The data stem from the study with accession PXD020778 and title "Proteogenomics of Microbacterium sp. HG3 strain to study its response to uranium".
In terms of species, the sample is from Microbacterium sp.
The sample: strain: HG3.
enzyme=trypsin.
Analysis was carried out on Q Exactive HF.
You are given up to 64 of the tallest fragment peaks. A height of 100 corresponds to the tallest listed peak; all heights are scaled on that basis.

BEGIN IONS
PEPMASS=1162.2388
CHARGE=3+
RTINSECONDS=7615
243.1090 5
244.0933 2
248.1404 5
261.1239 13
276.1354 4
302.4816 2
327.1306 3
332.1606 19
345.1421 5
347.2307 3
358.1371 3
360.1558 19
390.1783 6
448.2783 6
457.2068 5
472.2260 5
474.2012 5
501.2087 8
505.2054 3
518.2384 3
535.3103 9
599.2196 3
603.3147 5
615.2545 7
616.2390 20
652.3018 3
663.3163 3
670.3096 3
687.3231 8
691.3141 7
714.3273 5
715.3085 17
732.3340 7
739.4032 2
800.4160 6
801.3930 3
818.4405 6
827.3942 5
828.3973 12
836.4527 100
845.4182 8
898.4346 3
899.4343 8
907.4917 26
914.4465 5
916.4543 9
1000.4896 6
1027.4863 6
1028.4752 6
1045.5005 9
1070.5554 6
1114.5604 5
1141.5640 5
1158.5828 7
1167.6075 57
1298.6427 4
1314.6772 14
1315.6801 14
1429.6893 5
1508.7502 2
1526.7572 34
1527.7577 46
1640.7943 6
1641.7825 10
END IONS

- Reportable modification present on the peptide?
  No, there is none to report.

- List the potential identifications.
  QFGGQDVLAELGTATENLNPDFPYAPGFSTLSK
Confidence: 0.99

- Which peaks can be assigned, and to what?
  347.2307 y3
448.2783 y4
535.3103 y5
739.4032 y7
836.4527 y8
907.4917 y9
1070.5554 y10
1167.6075 y11
1314.6772 y12
1526.7572 y14
1640.7943 y15
276.1354 b2
390.1783 b4
518.2384 b5
732.3340 b7
845.4182 b8
916.4543 b9
1045.5005 b10
1158.5828 b11
818.4405 y8-18
1508.7502 y14-18
501.2087 b5-17
615.2545 b6-18
616.2390 b6-17
714.3273 b7-18
715.3085 b7-17
828.3973 b8-17
899.4343 b9-17
1027.4863 b10-18
1028.4752 b10-17
1141.5640 b11-17
1298.6427 b13-18
248.1404 a2
243.1090 int. GGQ
244.0933 int. QD
261.1239 int. PY
327.1306 int. NPD
332.1606 int. PYA
345.1421 int. TEN
358.1371 int. GGQD
360.1558 int. PDF
457.2068 int. PDFP
474.2012 int. NPDF
603.3147 int. PGFSTL
691.3141 int. PDFPYA
1315.6801 y12 isotope
1527.7577 y14 isotope

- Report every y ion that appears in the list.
  y3, y4, y5, y7, y8, y9, y10, y11, y12, y14 and y15.

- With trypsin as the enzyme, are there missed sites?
  Zero.